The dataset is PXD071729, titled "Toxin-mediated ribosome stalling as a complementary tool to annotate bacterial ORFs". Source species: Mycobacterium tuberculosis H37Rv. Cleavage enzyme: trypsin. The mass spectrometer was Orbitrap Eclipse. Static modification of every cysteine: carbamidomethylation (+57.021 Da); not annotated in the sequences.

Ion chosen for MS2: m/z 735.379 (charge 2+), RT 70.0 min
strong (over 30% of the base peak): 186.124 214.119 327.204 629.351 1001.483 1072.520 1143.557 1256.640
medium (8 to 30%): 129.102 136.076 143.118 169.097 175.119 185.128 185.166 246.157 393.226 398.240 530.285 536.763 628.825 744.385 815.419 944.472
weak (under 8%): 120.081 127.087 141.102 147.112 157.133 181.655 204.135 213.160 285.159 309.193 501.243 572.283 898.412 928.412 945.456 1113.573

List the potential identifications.
1. NVLAAGEADVHFAR, 0.99

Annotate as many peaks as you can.
175.12: y1, 246.16: y2, 393.23: y3, 530.29: y4, 629.35: y5, 744.39: y6, 815.42: y7, 1001.48: y9, 501.24: y9²⁺, 1072.52: y10, 536.76: y10²⁺, 1143.56: y11, 572.28: y11²⁺, 1256.64: y12, 628.83: y12²⁺, 214.12: b2, 327.20: b3, 398.24: b4, 309.19: b3-H2O, 186.12: a2, 157.13: int LA-CO, 185.13: int LA, 185.17: int VL-CO, 213.16: int VL, 120.08: imm(F)

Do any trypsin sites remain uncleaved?
None.

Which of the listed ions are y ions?
y1, y2, y3, y4, y5, y6, y7, y9, y10, y11 and y12.